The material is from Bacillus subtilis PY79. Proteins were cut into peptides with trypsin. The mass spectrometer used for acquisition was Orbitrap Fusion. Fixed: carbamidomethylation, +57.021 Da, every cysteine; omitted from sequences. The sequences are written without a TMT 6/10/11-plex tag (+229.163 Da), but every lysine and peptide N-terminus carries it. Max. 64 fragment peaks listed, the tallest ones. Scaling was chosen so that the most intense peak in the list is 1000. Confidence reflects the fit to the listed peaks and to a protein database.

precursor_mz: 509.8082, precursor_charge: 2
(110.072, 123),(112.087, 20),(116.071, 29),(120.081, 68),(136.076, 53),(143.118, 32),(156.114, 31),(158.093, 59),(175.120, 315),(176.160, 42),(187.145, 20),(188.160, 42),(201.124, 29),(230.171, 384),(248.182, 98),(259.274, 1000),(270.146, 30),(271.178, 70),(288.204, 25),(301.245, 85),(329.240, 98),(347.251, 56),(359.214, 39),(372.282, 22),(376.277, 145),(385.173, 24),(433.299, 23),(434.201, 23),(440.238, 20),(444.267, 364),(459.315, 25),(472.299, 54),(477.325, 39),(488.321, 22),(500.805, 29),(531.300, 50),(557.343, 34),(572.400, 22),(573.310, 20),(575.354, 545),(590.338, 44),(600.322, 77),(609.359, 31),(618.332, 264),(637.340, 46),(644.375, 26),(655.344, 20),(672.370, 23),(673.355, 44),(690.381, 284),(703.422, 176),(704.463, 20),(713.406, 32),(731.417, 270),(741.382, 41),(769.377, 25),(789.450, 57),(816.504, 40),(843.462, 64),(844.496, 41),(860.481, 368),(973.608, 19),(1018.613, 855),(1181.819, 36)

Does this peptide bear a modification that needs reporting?
Yes. Modification list: deamidation on N2.

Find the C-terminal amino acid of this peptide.
R, arginine.

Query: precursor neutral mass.
Neutral mass = 2 × (m/z − 1.00728) = 1017.602 Da.

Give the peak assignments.
175.120 y1 +R | 288.204 y2 +I | 488.321 y4 +SL | 575.354 y5 +S | 690.381 y6 +N[Deamidated] | 329.240 b1 +V | 444.267 b2 +N[Deamidated] | 531.300 b3 +S | 618.332 b4 +S | 731.417 b5 +L | 844.496 b6 +I | 158.093 y1-NH3 | 271.178 y2-NH3 | 557.343 y5-H2O | 672.370 y6-H2O | 673.355 y6-NH3 | 600.322 b4-H2O | 713.406 b5-H2O | 301.245 a1 | 590.338 a4 | 703.422 a5 | 816.504 a6 | 500.805 p-H2O^2 | 1018.613 p | 112.087 imm(R-NH3) | 230.171 tag ion

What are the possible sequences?
VN[Deamidated]SSLIR (prob. 0.99)

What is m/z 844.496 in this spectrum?
m/z 844.496 = b6; the first 6 residues (VNSSLI), charge 1+.